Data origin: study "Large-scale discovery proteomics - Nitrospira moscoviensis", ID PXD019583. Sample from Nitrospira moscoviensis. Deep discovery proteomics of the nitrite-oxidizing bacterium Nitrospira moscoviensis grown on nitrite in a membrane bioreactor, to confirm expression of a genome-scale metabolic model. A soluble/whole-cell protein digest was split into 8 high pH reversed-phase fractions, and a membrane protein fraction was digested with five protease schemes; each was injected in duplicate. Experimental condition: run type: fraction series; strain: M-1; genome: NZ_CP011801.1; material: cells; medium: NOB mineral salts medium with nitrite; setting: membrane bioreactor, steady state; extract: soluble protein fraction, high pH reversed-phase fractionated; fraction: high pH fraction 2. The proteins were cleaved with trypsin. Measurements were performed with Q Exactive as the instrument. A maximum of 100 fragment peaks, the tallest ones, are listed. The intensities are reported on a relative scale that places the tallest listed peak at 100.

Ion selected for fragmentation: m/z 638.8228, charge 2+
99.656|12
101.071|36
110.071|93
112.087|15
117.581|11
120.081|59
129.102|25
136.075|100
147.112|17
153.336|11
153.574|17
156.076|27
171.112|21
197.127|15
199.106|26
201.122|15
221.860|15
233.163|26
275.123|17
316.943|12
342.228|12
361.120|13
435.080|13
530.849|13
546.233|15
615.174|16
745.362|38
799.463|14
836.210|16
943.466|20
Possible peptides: {"IGYPTPDEEKK": "fairly high"}
Modifications: none; Molecular formula: C57H89N13O20; Error: -2.8 ppm; Share of listed intensity explained: 30%; Backbone bonds with an ion: 4 of 10; Source protein: AAA+ ATPase domain-containing protein (NITMOv2_0260, A0A0K2G752); Protein positions: 171-181; Measured neutral mass: 1275.631 Da
Marked peaks: y1 at 147.112, y6 at 745.362, y8 at 943.466, b2 at 171.112, y1-H2O at 129.102, Imm-Y at 136.075